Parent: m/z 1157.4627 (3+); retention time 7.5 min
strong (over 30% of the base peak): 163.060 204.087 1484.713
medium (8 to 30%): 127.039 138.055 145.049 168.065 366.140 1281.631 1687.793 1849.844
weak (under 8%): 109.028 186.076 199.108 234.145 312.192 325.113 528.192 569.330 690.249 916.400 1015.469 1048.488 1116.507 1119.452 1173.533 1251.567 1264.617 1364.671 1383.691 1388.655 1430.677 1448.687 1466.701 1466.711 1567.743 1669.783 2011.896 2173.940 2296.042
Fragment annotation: 234.15 [y2]; 199.11 [b2]; 312.19 [b3]; 569.33 [b6]; 1048.49 [b10]; 138.06 [ox HexNAc fragment]; 168.07 [ox HexNAc-2H2O]; 186.08 [ox HexNAc-H2O]; 204.09 [ox HexNAc]; 366.14 [ox HexHexNAc]; 528.19 [ox Hex2HexNAc]; 1281.63 [Y0]; 1484.71 [Y1]; 1687.79 [Y2]; 1849.84 [Y3]; 2011.90 [Y4]; 2173.94 [Y5]
Interpretation: TPIGTVSYN[Glycan:HexNAc2Hex11]DSK
Chance of being right: 0.90
Monoisotopic mass: 3469.3647 Da
Matched intensity: 64%
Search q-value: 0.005
Observed mass: 3469.366 Da

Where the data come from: The proteins were cleaved with trypsin.